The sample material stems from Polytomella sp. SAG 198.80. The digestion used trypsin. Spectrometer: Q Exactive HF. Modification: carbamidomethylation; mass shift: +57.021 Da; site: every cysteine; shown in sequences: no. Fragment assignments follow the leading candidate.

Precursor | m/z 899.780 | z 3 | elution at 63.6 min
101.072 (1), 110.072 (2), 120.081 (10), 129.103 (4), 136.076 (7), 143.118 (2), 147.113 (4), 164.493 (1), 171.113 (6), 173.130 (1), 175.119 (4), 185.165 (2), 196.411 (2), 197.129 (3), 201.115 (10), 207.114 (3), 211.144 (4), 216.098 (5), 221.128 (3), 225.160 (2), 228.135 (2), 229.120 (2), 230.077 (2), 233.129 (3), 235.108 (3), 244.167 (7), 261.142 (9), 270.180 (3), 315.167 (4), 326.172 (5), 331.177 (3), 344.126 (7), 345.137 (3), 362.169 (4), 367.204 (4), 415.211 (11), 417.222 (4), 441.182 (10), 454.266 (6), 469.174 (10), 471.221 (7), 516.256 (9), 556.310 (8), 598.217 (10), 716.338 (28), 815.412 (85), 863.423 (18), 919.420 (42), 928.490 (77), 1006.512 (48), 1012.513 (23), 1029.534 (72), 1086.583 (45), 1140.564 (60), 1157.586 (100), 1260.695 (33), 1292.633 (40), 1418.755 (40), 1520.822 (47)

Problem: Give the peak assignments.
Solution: immonium Q (101.072) | immonium H (110.072) | immonium F (120.081) | y1-18 (129.103) | immonium Y (136.076) | a2 (143.118) | y1 (147.113) | b2 (171.113) | internal NT (216.098) | b3 (270.180) | internal VNT (315.167) | internal PYT (362.169) | b4-17 (367.204) | y3 (415.211) | y4 (516.256) | b6 (556.310) | y6 (716.338) | y7 (815.412) | b9 (919.420) | y8 (928.490) | y9-17 (1012.513) | y9 (1029.534) | y10-17 (1140.564) | y10 (1157.586)

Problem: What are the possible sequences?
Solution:
  VAVNTAM(ox)TDPYTFLQTIVEATHMK - almost certain

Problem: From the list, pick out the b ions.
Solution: b2, b3, b6 and b9.

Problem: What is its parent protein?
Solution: Coatomer subunit beta (PPAR00522_LOCUS18182, A0A7S0VMM7, Polytomella parva), residues 522 to 545.

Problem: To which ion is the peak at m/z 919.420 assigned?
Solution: m/z 919.420 is identified as b9, representing the first 9 residues (VAVNTAMTD), charge 1+.